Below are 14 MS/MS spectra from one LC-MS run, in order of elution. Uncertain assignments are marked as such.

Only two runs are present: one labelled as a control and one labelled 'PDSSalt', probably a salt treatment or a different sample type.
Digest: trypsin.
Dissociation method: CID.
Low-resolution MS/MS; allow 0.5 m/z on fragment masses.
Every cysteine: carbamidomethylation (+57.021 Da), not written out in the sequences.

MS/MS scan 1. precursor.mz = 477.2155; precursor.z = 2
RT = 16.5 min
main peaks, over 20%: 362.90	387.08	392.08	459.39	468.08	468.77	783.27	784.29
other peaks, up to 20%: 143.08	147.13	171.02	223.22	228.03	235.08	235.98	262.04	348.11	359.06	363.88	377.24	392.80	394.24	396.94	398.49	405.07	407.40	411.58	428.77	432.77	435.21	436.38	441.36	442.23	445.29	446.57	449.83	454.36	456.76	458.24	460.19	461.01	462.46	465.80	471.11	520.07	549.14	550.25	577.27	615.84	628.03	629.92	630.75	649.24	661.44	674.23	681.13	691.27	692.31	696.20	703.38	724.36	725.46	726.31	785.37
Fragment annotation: 143.08 is a2; 147.13 is y1; 171.02 is b2; 262.04 is y2; 359.06 is y3-H2O; 387.08 is b4-H2O; 392.08 is y7++; 405.07 is b4; 468.08 is parent-H2O++; 549.14 is y5; 577.27 is b6; 674.23 is b7-H2O; 692.31 is b7; 696.20 is y6; 783.27 is y7; 784.29 is y7 iso1
Putative IDs:
1. AVSM[+15.9949]ATDDK: good, 90%
Formula: C37H64N10O17S; Theoretical neutral mass: 952.4172 Da

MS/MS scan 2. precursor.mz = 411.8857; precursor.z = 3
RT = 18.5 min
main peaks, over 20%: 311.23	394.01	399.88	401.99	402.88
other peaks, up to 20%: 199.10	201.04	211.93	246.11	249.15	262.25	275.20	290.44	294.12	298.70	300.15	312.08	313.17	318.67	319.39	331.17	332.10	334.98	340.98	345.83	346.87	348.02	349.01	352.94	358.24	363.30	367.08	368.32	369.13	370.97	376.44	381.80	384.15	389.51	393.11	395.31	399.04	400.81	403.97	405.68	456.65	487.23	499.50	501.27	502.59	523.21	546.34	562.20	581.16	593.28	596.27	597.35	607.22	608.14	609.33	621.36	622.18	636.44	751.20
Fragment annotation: none made
Putative IDs: unassigned

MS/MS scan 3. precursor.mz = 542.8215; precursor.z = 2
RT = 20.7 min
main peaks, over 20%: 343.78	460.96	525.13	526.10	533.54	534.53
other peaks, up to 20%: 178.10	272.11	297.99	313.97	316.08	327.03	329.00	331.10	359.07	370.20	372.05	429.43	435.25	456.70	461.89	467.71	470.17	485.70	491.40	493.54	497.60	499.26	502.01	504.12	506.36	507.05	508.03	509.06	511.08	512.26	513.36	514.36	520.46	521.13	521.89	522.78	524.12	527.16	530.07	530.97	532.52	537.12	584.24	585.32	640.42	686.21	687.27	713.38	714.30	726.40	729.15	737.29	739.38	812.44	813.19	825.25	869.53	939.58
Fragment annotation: 372.05 is b4; 460.96 is b9-H2O++; 470.17 is y4-H2O or b9++; 485.70 is y9++; 533.54 is parent-H2O++; 585.32 is y5; 713.38 is y6; 714.30 is y6 iso1; 726.40 is b7; 812.44 is y7; 869.53 is y8
Putative IDs:
1. NTGVKPEVLK: good, 90%
Formula: C48H85N13O15; Theoretical neutral mass: 1083.6288 Da

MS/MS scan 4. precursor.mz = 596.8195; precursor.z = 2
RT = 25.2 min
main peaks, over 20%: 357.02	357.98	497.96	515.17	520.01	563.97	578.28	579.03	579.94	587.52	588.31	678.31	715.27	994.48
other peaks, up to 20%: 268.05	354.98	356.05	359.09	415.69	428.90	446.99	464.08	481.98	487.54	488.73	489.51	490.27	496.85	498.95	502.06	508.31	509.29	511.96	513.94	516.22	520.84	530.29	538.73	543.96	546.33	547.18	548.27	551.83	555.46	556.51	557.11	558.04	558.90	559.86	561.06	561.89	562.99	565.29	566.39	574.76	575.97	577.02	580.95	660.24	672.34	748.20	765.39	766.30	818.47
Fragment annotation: 497.96 is y9++; 515.17 is y5; 516.22 is y5 iso1; 587.52 is parent-H2O++; 660.24 is b6-H2O or y6-H2O; 678.31 is y6 or b6; 765.39 is y7; 766.30 is y7 iso1; 818.47 is a8; 994.48 is y9
Putative IDs:
1. VVTQSYPAATR: fair, 80%
2. anything else: speculative, 20%

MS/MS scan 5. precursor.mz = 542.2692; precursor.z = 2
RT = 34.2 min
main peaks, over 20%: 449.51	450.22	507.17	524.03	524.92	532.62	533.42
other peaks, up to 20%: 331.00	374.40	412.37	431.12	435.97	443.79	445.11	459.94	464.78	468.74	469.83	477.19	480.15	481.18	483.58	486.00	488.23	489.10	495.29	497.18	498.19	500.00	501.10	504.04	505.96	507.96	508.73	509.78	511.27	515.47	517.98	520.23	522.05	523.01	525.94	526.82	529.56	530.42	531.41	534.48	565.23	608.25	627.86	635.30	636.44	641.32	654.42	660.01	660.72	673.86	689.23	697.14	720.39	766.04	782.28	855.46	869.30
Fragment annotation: 431.12 is b4-H2O; 450.22 is y4; 486.00 is y9++; 507.17 is y5; 533.42 is parent-H2O++; 635.30 is y6; 636.44 is y6 iso1; 782.28 is y7
Putative IDs:
1. [+42.0106]-ATSFQGTTTK: fair, 75%
2. anything else: speculative, 25%

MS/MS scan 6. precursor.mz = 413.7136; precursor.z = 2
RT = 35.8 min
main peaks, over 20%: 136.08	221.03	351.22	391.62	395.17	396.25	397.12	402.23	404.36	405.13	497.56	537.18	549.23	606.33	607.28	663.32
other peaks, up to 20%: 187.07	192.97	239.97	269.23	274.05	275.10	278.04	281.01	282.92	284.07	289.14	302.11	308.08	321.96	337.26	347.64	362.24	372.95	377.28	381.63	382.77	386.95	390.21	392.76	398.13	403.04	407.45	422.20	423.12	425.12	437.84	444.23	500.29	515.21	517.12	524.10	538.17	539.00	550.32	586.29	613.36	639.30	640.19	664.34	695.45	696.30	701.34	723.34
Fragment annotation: 192.97 is a2; 221.03 is b2; 275.10 is y4++; 278.04 is b3; 289.14 is y2; 402.23 is y3; 403.04 is y3 iso1; 404.36 is parent-H2O++; 425.12 is b4; 549.23 is y4; 550.32 is y4 iso1; 606.33 is y5; 607.28 is y5 iso1; 663.32 is y6; 664.34 is y6 iso1
Putative IDs:
1. YGGFLNR: fair, 80%
2. anything else: speculative, 20%

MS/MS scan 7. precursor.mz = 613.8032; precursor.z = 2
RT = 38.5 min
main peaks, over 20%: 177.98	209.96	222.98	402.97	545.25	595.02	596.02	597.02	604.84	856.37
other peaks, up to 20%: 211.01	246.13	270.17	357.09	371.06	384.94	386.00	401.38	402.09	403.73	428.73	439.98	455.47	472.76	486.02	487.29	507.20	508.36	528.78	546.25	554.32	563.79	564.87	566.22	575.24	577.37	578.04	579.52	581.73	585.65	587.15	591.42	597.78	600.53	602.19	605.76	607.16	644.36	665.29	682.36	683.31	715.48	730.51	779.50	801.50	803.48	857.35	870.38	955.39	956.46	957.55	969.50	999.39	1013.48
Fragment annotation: 246.13 is y2; 371.06 is b3; 428.73 is y8++; 545.25 is y5; 546.25 is y5 iso1; 566.22 is b5-NH3; 604.84 is parent-H2O++; 644.36 is y6; 665.29 is b6-NH3; 682.36 is b6; 779.50 is b7; 856.37 is y8; 857.35 is y8 iso1; 969.50 is y9
Putative IDs:
1. QELPDVPSDAR: fair, 75%
2. anything else: speculative, 25%

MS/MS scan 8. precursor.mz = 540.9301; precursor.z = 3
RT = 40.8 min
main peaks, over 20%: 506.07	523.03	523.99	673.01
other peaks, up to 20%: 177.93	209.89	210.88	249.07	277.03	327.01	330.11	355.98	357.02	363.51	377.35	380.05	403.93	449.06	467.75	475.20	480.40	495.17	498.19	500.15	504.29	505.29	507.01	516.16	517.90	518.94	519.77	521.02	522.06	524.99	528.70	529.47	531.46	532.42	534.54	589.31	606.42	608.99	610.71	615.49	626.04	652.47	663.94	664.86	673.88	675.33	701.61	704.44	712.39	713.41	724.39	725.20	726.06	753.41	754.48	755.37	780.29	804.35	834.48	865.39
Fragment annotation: 277.03 is b2; 522.06 is b9++; 663.94 is y12-H2O++; 673.01 is y12++; 780.29 is y7
Putative IDs:
1. LYQDAHISDGFAQR: speculative, 35%
2. NTGGMNGASAGERGTLK: speculative, 10%
3. anything else: tentative, 55%

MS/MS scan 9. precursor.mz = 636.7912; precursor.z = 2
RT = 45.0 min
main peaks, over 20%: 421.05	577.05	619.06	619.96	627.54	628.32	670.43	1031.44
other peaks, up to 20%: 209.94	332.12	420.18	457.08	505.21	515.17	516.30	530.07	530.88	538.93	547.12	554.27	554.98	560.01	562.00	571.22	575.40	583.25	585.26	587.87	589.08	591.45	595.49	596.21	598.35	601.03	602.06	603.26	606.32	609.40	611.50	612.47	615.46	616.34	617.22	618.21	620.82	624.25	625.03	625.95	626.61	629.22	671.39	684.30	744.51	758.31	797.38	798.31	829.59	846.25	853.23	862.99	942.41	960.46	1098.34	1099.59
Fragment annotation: 420.18 is y3; 571.22 is b6-H2O; 583.25 is y4; 627.54 is parent-H2O++; 684.30 is y5; 797.38 is y6; 853.23 is b8; 1098.34 is y9
Putative IDs:
1. SSGDEITYSWK: fair, 70%
2. anything else: speculative, 30%

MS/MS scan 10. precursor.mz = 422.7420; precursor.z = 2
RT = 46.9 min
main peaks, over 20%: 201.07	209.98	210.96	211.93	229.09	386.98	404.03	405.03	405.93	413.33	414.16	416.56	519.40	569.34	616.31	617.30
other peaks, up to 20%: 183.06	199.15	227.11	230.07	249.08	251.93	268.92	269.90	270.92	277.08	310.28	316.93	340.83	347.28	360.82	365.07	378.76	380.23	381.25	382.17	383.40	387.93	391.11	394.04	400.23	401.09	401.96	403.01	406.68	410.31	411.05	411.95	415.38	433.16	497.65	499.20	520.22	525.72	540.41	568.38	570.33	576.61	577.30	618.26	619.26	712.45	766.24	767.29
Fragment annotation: none made
Putative IDs: none found

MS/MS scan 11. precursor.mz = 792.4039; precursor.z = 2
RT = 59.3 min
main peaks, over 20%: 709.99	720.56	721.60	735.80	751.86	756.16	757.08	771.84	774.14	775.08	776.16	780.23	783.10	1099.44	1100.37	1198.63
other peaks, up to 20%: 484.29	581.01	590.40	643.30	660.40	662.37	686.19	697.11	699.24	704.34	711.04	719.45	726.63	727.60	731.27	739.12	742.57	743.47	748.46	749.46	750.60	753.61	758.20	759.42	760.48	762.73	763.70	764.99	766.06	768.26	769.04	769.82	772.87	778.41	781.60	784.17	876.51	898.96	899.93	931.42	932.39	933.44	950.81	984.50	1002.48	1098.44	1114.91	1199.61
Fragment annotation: 643.30 is y5-NH3 or y12++; 660.40 is y5; 720.56 is y14++; 731.27 is y6; 783.10 is parent-H2O++; 931.42 is y8; 932.39 is y8 iso1; 1002.48 is y9; 1198.63 is y11; 1199.61 is y11 iso1
Putative IDs:
1. SGPGSPVASLADQLER: good, 85%
2. anything else: speculative, 15%
Formula: C66H110N20O25; Theoretical neutral mass: 1582.7951 Da

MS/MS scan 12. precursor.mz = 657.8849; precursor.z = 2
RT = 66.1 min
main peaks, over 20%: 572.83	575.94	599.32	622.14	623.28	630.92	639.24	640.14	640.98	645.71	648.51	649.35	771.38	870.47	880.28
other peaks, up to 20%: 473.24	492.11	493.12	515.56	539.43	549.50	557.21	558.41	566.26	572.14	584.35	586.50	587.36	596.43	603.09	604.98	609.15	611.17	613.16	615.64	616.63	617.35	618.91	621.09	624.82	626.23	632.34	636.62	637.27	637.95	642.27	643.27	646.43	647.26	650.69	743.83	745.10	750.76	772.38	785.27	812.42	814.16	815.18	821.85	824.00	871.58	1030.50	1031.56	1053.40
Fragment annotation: 473.24 is y4; 586.50 is y5; 639.24 is b6-H2O; 648.51 is parent-H2O++; 771.38 is y7; 772.38 is y7 iso1; 870.47 is y8; 871.58 is y8 iso1; 1030.50 is y9
Putative IDs:
1. IGLCVNALNLVK at M+1: speculative, 25%
2. TTAAVASEPVIKK: speculative, 15%
3. anything else: tentative, 60%

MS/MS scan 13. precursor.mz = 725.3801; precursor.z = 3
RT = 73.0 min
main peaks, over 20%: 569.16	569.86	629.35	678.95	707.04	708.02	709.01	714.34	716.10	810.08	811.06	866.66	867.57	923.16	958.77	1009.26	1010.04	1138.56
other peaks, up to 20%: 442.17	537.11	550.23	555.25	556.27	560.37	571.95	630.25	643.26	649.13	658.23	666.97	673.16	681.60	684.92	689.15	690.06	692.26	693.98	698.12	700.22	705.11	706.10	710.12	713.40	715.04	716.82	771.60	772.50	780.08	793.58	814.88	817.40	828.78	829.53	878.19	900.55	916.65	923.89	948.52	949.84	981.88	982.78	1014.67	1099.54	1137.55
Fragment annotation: none made
Putative IDs: not identified

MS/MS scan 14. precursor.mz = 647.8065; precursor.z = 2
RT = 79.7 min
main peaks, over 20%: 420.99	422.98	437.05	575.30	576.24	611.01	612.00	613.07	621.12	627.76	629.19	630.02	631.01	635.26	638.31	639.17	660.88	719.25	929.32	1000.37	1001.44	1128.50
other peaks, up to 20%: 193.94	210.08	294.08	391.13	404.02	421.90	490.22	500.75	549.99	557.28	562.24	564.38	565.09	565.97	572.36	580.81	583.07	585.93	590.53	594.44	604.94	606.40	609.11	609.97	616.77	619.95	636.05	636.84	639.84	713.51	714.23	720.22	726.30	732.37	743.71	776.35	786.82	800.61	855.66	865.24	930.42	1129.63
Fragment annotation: none made
Putative IDs: no reliable match